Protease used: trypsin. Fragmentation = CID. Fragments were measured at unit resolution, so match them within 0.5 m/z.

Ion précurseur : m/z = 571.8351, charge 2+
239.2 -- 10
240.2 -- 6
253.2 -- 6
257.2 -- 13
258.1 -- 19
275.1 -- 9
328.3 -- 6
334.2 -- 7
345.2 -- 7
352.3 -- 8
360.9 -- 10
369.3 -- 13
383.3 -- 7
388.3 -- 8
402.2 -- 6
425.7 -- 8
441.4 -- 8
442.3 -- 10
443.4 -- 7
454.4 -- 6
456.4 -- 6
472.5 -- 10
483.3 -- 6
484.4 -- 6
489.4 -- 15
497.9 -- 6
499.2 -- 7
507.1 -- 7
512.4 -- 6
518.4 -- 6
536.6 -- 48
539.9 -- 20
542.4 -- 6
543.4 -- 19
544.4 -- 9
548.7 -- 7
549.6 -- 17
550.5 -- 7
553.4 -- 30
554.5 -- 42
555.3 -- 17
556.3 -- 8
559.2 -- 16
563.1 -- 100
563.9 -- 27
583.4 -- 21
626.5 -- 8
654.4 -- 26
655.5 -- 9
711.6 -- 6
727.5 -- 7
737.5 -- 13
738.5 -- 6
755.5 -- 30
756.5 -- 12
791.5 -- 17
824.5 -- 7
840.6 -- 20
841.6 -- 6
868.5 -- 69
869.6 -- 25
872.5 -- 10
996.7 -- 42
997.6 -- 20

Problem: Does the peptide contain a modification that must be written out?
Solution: No, there is none to report.

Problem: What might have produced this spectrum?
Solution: {"NRGLNVTIQK": "99%"}

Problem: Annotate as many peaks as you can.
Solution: 253.2: b2-H2O | 257.2: y2-H2O | 258.1: y2-NH3 | 275.1: y2 | 328.3: b3 | 388.3: y3 | 441.4: b4 | 489.4: y4 | 563.1: parent-H2O++ | 626.5: a6 | 654.4: b6 | 655.5: b6 isotope | 727.5: a7 | 737.5: b7-H2O | 755.5: b7 | 756.5: b7 isotope | 868.5: b8 | 869.6: b8 isotope | 872.5: y8 | 996.7: b9 | 997.6: b9 isotope